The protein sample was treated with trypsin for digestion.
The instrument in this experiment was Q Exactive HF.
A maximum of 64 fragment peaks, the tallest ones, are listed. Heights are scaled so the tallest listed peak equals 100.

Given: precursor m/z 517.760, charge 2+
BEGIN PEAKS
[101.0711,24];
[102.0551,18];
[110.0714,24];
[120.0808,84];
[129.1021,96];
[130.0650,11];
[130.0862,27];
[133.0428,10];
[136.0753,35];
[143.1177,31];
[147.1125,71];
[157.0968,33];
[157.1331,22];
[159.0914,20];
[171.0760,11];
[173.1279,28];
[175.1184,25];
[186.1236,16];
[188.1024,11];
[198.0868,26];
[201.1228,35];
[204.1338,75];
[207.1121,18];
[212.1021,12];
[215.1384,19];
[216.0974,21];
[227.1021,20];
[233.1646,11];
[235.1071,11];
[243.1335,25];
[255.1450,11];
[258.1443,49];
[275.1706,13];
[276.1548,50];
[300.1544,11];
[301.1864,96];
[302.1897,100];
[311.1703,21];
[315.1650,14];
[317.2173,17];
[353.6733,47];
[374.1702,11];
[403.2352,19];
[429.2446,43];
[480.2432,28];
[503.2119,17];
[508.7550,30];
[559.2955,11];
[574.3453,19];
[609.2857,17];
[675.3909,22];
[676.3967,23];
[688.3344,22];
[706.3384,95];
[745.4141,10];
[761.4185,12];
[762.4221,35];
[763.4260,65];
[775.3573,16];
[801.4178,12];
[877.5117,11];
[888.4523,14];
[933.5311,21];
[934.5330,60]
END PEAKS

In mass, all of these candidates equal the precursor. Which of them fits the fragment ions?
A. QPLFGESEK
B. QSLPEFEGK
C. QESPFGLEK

Answer: B
The b and y ion matches total 2 for A, 7 for B and 2 for C.

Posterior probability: 0.99
Assignments: a1 (101.0711), imm E (102.0551), imm F (120.0808), y1-H2O (129.1021), y1-NH3 (130.0862), y1 (147.1125), y2-H2O (186.1236), a2 (188.1024), b2-H2O (198.0868), y2 (204.1338), b2 (216.0974), a3 (301.1864), b3-H2O (311.1703), y3-H2O (315.1650), y6++ (353.6733), PEF internal (374.1702), y4 (480.2432), PEFE internal (503.2119), precursor-H2O++ (508.7550), y5 (609.2857), y6-H2O (688.3344), y6 (706.3384), y7-H2O (801.4178), y8-H2O (888.4523)